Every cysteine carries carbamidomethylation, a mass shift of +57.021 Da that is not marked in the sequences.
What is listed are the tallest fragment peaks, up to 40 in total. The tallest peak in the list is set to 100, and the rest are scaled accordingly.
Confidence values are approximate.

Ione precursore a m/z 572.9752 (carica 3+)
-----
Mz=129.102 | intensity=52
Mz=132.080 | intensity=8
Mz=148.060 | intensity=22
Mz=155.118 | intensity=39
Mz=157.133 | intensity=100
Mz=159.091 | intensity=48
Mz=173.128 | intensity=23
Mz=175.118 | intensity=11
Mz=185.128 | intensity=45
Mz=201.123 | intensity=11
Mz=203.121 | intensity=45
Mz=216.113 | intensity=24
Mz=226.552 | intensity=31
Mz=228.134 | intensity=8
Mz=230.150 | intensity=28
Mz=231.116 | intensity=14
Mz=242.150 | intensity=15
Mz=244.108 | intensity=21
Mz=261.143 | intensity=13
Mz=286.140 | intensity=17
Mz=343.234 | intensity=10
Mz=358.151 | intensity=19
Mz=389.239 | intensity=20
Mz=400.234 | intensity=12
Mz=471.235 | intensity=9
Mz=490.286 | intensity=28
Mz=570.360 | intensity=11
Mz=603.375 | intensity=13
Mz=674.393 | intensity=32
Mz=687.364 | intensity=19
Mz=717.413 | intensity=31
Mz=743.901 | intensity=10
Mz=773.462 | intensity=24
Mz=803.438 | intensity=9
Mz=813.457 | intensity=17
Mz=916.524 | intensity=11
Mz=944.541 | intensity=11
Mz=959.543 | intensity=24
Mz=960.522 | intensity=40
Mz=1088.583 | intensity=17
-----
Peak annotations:
ion	m/z
y1+ +R	175.118
y6+	674.393
y7+ +V	773.462
y8+ +W	959.543
y9+ +E	1088.583
y12++ +GDI	687.364
y13++ +L	743.901
b2+ +VM	231.116
a2+	203.121
LGD internal	286.140
W immonium	159.091
Peptide matches:
1. VMLGDIEWVSGQVKR, probability 99%
Calculated monoisotopic mass: 1715.9029 Da | Error: +0.5 ppm | Matched intensity: 28% | Cleavages seen: 7 of 14 | Measured neutral mass: 1715.904 Da | Order not fixed by the main ion series: V1-M2, G4-I6, S10-K14

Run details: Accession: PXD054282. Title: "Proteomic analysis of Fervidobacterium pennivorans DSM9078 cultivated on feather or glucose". Organism: Fervidobacterium pennivorans DSM 9078. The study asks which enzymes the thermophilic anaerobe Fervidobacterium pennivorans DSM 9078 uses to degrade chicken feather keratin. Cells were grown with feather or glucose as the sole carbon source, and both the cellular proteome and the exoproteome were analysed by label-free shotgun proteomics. Experimental condition: strain: DSM 9078; genome: CP003260. The proteins had been digested by trypsin. The instrument used was Orbitrap Exploris 480.